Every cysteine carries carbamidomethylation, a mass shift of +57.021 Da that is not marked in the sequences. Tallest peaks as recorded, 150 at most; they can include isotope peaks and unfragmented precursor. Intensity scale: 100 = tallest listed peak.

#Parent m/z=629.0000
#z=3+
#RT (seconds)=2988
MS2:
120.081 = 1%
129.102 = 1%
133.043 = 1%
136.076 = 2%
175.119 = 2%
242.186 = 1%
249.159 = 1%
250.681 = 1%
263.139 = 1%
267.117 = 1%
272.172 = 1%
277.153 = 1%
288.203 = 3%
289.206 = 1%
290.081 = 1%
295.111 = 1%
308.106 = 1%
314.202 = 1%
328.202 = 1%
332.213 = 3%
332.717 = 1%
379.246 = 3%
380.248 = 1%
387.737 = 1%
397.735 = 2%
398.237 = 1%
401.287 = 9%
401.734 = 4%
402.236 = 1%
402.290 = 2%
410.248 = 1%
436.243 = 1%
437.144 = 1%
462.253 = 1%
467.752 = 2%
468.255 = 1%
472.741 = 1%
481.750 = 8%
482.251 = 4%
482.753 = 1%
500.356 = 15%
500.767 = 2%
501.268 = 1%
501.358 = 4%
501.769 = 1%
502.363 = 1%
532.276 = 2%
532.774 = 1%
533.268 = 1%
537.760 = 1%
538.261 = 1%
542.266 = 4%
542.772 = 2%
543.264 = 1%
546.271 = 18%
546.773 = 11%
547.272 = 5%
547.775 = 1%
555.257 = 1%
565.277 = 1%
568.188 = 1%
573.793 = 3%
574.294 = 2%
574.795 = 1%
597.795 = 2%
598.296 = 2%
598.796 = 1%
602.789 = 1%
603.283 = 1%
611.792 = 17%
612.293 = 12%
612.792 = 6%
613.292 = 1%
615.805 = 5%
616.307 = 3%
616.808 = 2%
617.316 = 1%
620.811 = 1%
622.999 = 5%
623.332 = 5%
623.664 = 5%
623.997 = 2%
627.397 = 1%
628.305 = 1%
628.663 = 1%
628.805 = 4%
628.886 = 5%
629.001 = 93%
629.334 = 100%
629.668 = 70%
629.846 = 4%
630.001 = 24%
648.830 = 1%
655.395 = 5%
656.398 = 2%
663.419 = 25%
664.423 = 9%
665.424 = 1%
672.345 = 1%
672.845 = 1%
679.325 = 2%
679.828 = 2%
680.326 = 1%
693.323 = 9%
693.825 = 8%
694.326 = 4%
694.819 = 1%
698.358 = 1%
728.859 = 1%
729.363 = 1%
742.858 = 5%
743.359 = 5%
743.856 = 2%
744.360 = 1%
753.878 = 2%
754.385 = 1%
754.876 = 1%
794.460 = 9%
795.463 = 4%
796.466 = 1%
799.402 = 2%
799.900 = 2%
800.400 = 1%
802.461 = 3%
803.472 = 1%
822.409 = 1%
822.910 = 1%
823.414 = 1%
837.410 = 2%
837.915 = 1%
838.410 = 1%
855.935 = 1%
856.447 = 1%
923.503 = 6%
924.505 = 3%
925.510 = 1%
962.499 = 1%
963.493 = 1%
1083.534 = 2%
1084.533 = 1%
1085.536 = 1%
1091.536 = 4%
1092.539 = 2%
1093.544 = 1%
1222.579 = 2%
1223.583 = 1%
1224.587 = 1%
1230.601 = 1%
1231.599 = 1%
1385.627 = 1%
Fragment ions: 120.081 imm F, 133.043 imm C(cam), 136.076 imm Y, 175.119 y1, 242.186 b2, 249.159 internal-YI-CO, 250.681 y4++, 263.139 internal-YV, 267.117 internal-MY-CO, 277.153 internal-YI, 288.203 y2, 289.206 y2 isotope, 290.081 internal-CE, 295.111 internal-MY, 308.106 internal-FC, 328.202 b5++, 332.213 y5++, 332.717 y5++ isotope, 379.246 b3, 380.248 b3 isotope, 397.735 y6++, 398.237 y6++ isotope, 401.287 y3, 401.734 b6++, 402.236 b6++ isotope, 402.290 y3 isotope, 462.253 y7++, 472.741 b7-H2O++, 481.750 b7++, 482.251 b7++ isotope, 482.753 b7++ 2nd isotope, 500.356 y4, 501.358 y4 isotope, 502.363 y4 2nd isotope, 533.268 y8-H2O++, 537.760 b8-NH3++, 538.261 b8-NH3++ isotope, 542.266 y8++, 542.772 y8++ isotope, 546.271 b8++, 546.773 b8++ isotope, 547.272 b8++ 2nd isotope, 547.775 b8++ 3rd isotope, 568.188 internal-FCEM, 602.789 b9-H2O++, 603.283 b9-NH3++, 611.792 b9++, 612.293 b9++ isotope, 612.792 b9++ 2nd isotope, 613.292 b9++ 3rd isotope, 615.805 y9++, 616.307 y9++ isotope, 616.808 y9++ 2nd isotope, 622.999 precursor-H2O+++, 623.332 precursor-H2O+++ isotope, 623.664 precursor-H2O+++ 2nd isotope, 623.997 precursor-H2O+++ 3rd isotope, 627.397 a5, 629.001 precursor+++, 629.334 precursor+++ isotope, 629.668 precursor+++ 2nd isotope, 630.001 precursor+++ 3rd isotope, 655.395 b5, 656.398 b5 isotope, 663.419 y5, 664.423 y5 isotope, 665.424 y5 2nd isotope, 672.345 y10++, 672.845 y10++ isotope, 693.323 b10++, 693.825 b10++ isotope, 694.326 b10++ 2nd isotope, 742.858 b11++, 743.359 b11++ isotope, 743.856 b11++ 2nd isotope, 744.360 b11++ 3rd isotope, 753.878 y11++, 754.385 y11++ isotope, 794.460 y6, 795.463 y6 isotope, 796.466 y6 2nd isotope, 799.402 b12++, 799.900 b12++ isotope, 800.400 b12++ 2nd isotope, 802.461 b6, 822.409 y12++, 822.910 y12++ isotope, 823.414 y12++ 2nd isotope, 855.935 b13++, 923.503 y7, 924.505 y7 isotope, 925.510 y7 2nd isotope, 962.499 b7, 1083.534 y8, 1084.533 y8 isotope, 1085.536 y8 2nd isotope, 1091.536 b8, 1092.539 b8 isotope, 1093.544 b8 2nd isotope, 1222.579 b9, 1223.583 b9 isotope, 1224.587 b9 2nd isotope, 1230.601 y9, 1231.599 y9 isotope, 1385.627 b10
ID: KIHYIFCEMYVLLR
Estimated confidence: firm
PTMs: only the fixed ones; Bonds covered: 12 of 13; Neutral mass: 1883.978 Da

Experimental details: Experimental condition: run type: standard. These are HCD spectra. Material: synthetic peptides.